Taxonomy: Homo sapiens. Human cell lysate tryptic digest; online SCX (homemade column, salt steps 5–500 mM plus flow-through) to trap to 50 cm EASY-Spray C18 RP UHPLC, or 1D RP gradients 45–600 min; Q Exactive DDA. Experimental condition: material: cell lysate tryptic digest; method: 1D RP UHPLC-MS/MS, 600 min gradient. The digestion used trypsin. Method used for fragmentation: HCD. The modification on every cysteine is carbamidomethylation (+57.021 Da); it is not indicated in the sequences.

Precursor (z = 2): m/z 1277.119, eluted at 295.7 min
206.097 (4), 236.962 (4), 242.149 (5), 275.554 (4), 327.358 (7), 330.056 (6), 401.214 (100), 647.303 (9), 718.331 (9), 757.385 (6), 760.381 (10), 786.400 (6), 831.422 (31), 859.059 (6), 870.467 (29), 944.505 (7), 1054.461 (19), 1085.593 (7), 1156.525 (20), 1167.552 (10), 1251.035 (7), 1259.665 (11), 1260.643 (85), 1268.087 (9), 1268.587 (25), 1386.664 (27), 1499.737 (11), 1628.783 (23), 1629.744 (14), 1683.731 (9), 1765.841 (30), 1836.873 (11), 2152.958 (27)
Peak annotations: 401.214 = y3+ +PER, 757.385 = y6+ +QLD, 870.467 = y7+ +I, 1386.664 = y11+, 1499.737 = y12+ +I, 1628.783 = y13+ +E, 1765.841 = y14+ +H, 1836.873 = y15+ +A, 1156.525 = y19++, 242.149 = b2+ +LQ, 1054.461 = b9+, 1167.552 = b10+ +I, 1683.731 = b14+, 2152.958 = b18+, 1268.087 = precursor-H2O++, 1268.587 = precursor-NH3++
First choice: LQCSLDAHEICLQDIQLDPER
ID confidence: 0.90
Next best: none close
PTMs: only the fixed ones
Elemental formula: C106H173N31O38S2
Calculated mass: 2552.1999 Da
Bond coverage: 9 of 20
Organism: Homo sapiens
Observed mass: 2552.223 Da